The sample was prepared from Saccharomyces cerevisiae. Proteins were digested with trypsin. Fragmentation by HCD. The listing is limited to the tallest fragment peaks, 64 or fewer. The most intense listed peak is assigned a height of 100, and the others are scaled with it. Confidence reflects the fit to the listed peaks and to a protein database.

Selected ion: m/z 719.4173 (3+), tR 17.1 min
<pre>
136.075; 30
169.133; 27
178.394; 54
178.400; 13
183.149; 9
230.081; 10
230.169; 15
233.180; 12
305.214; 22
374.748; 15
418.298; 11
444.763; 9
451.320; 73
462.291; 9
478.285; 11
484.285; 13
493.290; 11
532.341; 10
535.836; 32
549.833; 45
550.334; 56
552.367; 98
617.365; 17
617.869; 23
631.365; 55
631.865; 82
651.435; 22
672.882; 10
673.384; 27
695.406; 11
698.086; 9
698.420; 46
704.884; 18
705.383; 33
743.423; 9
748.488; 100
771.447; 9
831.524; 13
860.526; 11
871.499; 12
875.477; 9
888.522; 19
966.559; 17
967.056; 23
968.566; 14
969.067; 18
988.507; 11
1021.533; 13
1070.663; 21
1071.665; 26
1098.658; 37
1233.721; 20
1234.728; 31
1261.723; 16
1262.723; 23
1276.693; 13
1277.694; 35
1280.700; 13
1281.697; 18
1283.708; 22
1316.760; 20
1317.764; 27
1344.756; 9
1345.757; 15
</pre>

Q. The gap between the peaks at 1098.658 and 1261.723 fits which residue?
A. The residue matching the gap of 163.065 is tyrosine (Y), residue mass 163.063.

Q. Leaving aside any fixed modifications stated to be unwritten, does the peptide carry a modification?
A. Yes. On the peptide: a TMTpro tag on the N-terminus, oxidation on M10 and a TMTpro tag on K14.

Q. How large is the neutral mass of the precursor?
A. First m/z − 1.00728, then × 3: 2155.230 Da.

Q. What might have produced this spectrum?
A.
#1 [TMTpro]-RPATASPLYM[Oxidation]PVTK[TMTpro]: 0.99

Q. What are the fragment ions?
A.
m/z 748.49: y4
m/z 552.37: y2
m/z 631.87: b9²⁺ isotope
m/z 451.32: y1
m/z 550.33: b8²⁺ isotope
m/z 631.37: b9²⁺
m/z 549.83: b8²⁺
m/z 1098.66: b8
m/z 705.38: y10-NH3²⁺
m/z 136.08: Y immonium
m/z 1071.67: a8 isotope
m/z 1262.72: b9 isotope
m/z 305.21: tag ion
m/z 651.44: y3
m/z 1070.66: a8
m/z 1233.72: a9
m/z 888.52: b6
m/z 704.88: b10²⁺
m/z 1261.72: b9
m/z 374.75: y4²⁺
m/z 484.29: b7-H2O²⁺
m/z 831.52: y5-CH4SO
m/z 871.50: b6-NH3
m/z 860.53: a6
m/z 493.29: b7²⁺
m/z 698.09: precursor-CH4SO³⁺
m/z 444.76: b6²⁺
m/z 1344.76: b10-CH4SO

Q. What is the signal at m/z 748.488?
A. m/z 748.488 = y4; the last 4 residues (PVTK), charge 1+.

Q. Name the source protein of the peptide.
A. Large ribosomal subunit protein uL1m (MRPL1, Q04599), residues 66 to 79.

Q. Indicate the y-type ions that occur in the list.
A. y1, y2, y3 and y4.

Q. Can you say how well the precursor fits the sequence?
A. From the calculated m/z, 719.4180, an error of -0.9 ppm follows.